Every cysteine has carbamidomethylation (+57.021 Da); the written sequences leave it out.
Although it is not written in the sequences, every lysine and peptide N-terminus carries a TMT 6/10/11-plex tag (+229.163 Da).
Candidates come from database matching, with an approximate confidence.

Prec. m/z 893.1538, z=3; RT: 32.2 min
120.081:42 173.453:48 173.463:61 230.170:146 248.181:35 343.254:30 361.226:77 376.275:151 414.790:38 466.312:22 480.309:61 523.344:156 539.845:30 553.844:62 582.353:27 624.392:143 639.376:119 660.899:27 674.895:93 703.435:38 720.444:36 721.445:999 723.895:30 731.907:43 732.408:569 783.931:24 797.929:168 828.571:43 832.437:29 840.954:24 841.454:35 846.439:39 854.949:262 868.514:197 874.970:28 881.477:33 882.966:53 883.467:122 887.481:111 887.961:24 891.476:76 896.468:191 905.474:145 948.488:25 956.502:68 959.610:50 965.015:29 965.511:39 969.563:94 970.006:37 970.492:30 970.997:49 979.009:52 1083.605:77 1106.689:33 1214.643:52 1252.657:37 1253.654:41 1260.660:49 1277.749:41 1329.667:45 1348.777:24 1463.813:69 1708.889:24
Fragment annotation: 376.275 [y(1) +K]; 523.344 [y(2) +F]; 624.392 [y(3) +T]; 721.445 [y(4) +P]; 361.226 [y(4)++]; 868.514 [y(5) +F]; 969.563 [y(6) +T]; 1083.605 [y(7) +N]; 1214.643 [y(8) +M]; 1329.667 [y(9) +D]; 343.254 [b(1) +L]; 828.571 [b(3) +KQ]; 414.790 [b(3)++]; 959.610 [b(4) +M]; 480.309 [b(4)++]; 1106.689 [b(5) +F]; 553.844 [b(5)++]; 582.353 [b(6)++ +G]; 1277.749 [b(7) +N]; 639.376 [b(7)++]; 1348.777 [b(8) +A]; 674.895 [b(8)++]; 1463.813 [b(9) +D]; 732.408 [b(9)++]; 797.929 [b(10)++ +M]; 1708.889 [b(11) +N]; 854.949 [b(11)++]; 905.474 [b(12)++ +T]; 979.009 [b(13)++ +F]; 703.435 [y(4)-H2O]; 723.895 [b(9)-NH3++]; 846.439 [b(11)-NH3++]; 896.468 [b(12)-H2O++]; 970.006 [b(13)-H2O++]; 970.492 [b(13)-NH3++]; 887.481 [precursor-NH3+++]; 120.081 [immonium F]; 230.170 [intact tag]; 970.997 [b(13)-NH3++ M+1]
What it could be:
* LKQMFGNADMNTFPTFK, probability 0.99
Theoretical neutral mass: 2676.4376 Da
Mass error: +0.7 ppm
Backbone bonds with an ion: 15 of 16
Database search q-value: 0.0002
From protein: ATP synthase peripheral stalk subunit F6, mitochondrial (ATP5PF, P18859)
Organism: Homo sapiens
Measured neutral mass: 2676.440 Da
Stretches of unproven order: K2-Q3

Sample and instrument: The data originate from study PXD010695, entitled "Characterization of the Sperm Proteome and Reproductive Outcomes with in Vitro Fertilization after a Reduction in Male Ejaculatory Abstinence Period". In terms of species, the sample is from Homo sapiens. Conditions of this sample: material: sperm from semen; clinical group: normal. The proteins underwent trypsin digestion. The instrument was Orbitrap Fusion, and the fragmentation method was HCD.